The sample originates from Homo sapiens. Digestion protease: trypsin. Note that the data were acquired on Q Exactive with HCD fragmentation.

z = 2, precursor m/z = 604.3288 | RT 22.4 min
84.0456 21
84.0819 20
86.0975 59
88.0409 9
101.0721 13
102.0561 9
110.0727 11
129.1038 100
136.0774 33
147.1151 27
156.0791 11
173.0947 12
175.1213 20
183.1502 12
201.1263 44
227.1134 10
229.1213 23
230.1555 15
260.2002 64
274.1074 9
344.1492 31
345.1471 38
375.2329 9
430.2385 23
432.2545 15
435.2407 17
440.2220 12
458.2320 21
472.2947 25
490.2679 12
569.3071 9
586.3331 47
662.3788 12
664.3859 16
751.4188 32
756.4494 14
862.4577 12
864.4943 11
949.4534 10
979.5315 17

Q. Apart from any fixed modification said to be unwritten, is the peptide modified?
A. The answer is no.

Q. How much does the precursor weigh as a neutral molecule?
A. 1206.643 Da, obtained as 2 × (m/z − 1.00728).

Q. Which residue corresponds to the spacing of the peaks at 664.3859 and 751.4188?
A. The residue matching the gap of 87.0329 is serine (S), residue mass 87.0320.

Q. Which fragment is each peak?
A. {"175.1213": "y1 +R", "435.2407": "y3 +PY", "664.3859": "y5 +TK", "751.4188": "y6 +S", "979.5315": "y8 +DL", "490.2679": "y8++", "229.1213": "b2 +DL", "344.1492": "b3 +D", "88.0409": "a1", "201.1263": "a2", "84.0819": "Imm-K-NH3", "86.0975": "Imm-L/I", "136.0774": "Imm-Y"}

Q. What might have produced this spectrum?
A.
- DLDLSTKPYR (0.99)

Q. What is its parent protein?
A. Ribosome biogenesis protein BOP1 (BOP1, Q14137), residues 648 to 657.